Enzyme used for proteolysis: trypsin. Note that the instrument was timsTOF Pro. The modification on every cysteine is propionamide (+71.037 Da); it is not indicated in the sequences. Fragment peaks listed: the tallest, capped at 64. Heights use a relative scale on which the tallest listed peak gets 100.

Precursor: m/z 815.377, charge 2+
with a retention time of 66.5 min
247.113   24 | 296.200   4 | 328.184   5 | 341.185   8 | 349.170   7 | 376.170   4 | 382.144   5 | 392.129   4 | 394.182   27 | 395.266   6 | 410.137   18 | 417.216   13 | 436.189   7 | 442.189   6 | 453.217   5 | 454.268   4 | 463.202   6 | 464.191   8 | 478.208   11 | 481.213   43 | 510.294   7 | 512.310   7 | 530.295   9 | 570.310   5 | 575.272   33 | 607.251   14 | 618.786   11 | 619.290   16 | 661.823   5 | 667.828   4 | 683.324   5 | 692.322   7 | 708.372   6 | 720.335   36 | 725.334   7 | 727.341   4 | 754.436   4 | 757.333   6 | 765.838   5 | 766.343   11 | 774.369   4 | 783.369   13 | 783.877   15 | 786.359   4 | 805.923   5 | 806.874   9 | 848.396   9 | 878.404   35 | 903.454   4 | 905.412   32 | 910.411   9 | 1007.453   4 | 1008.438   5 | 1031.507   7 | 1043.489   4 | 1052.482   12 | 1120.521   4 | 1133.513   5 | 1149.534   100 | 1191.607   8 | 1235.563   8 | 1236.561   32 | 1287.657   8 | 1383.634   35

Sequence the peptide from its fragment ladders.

Since the precursor at m/z 815.377 has charge 2+, its neutral mass is 1628.739 Da.

The y ladder begins at 19.018 (water plus a proton) and is read from the C-terminus:
y2 349.170: +330.152 = a gap (could be C(+71.04) + R, in either order)
y3 478.208: +129.038 = E
y4 607.251: +129.043 = E
y5 720.335: +113.084 = L/I
y6 848.396: +128.061 = Q
y7 905.412: +57.016 = G
y8 1052.482: +147.070 = F
y9 1149.534: +97.052 = P
y10 1236.561: +87.027 = S
y11 1383.634: +147.073 = F
End of the y ladder to MH+: 246.11 = a gap (could be M(+15.99) + V, in either order)

We read the b series from the N-terminus, starting from a proton (1.007):
b2 247.113: +246.106 = a gap (could be M(+15.99) + V, in either order)
b3 394.182: +147.069 = F
b4 481.213: +87.031 = S
b6 725.334: +244.121 = a gap (could be F + P, or L/I + M, in either order)
b8 910.411: +185.077 = a gap (could be A + N, or G + Q, in either order)

These singly charged ions give only part of the sequence: <246.106>FSPFGQLEE<330.152>. Mass does not tell L from I, so L stands for either.

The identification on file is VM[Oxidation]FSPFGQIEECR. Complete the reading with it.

- VM[Oxidation]: calculated 246.104, observed 246.106
- C[Propionamide]R: calculated 330.147, observed 330.152
Total: 1628.733 Da calculated, 1628.739 Da from the precursor.

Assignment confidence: 0.99
Peak labels: 349.170 y2; 478.208 y3; 607.251 y4; 720.335 y5; 848.396 y6; 905.412 y7; 453.217 y7^2; 1052.482 y8; 1149.534 y9; 575.272 y9^2; 1236.561 y10; 618.786 y10^2; 1383.634 y11; 692.322 y11^2; 765.838 y12^2; 247.113 b2; 394.182 b3; 481.213 b4; 725.334 b6; 910.411 b8; 683.324 y11-H2O^2; 757.333 y12-NH3^2; 376.170 b3-H2O; 417.216 b4-CH4SO; 463.202 b4-H2O; 783.369 precursor-CH4SO^2; 382.144 M[Oxidation]FS internal; 619.290 y10^2 M+1; 783.877 precursor-CH4SO^2 M+1